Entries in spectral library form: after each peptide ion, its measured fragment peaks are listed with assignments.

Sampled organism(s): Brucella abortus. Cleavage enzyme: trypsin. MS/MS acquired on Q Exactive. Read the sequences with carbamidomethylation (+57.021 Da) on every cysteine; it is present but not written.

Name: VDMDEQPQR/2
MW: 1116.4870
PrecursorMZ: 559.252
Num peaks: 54
129.103 10
130.087 3
143.100 22
147.113 16
158.093 3 y1-NH3
169.098 28
171.100 12
175.120 26 y1
187.108 36 a2
212.187 7
215.103 42 b2
219.081 16 int. DM-CO
226.119 7 int. QP
239.177 2
240.135 12
243.136 12
245.073 13
247.075 16 int. DM
258.140 28
276.156 40
284.197 28
286.152 3 y2-NH3
303.181 2 y2
355.123 3
362.103 11 int. DMD
366.179 3
373.139 3 int. DEQ
376.118 4 int. MDE
383.205 27 y3-NH3
385.245 4
389.240 28
393.143 2
400.234 100 y3
413.242 9
491.149 2 int. DMDE
493.262 2
504.173 3
510.282 5 y4-H2O
511.267 14 y4-NH3
528.292 41 y4
541.336 3
602.353 4
639.321 14 y5-H2O
640.304 4 y5-NH3
657.333 79 y5
703.405 3
755.339 8 y6-NH3
772.361 90 y6
790.435 4
885.396 3 y7-H2O
886.372 3 y7-NH3
903.410 95 y7
1001.415 4 y8-NH3
1018.428 92 y8
Estimated probability: 0.99